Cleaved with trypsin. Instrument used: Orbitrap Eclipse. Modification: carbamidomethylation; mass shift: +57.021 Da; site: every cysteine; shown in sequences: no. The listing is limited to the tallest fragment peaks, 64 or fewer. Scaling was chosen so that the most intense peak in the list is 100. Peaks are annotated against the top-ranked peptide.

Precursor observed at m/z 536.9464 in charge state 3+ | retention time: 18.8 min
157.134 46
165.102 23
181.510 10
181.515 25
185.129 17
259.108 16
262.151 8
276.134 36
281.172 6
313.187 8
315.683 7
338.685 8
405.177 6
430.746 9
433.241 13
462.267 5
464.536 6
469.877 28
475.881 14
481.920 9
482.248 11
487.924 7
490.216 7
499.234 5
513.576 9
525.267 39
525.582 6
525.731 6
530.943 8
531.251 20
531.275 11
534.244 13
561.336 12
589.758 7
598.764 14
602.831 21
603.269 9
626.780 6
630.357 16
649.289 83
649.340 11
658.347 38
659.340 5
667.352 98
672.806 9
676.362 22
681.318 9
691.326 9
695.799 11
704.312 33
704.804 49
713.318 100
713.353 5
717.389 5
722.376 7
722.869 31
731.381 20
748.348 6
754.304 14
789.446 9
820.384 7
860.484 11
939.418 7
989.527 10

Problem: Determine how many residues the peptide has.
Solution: 14 amino acid residues.

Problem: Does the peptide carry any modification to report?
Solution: No, none.

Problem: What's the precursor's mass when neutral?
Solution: 1607.817 Da; that is (m/z − 1.00728) times 3.

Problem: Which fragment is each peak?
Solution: 667.35 y12^2 | 658.35 y6-H2O | 276.13 b2 | 676.36 y6 | 602.83 y11^2 | 731.38 y13^2 | 259.11 b2-NH3 | 433.24 y4 | 561.34 y5 | 531.28 prec-NH3^3 | 860.48 y8 | 989.53 y9 | 430.75 y8^2 | 789.45 y7 | 530.94 prec-H2O^3 | 338.69 y6^2 | 722.38 y13-H2O^2 | 487.92 y13^3 | 820.38 b7 | 405.18 b3 | 281.17 y5^2 | 659.34 y6-NH3

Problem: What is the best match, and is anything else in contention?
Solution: FQESKEALDKANTK
Match confidence: 99%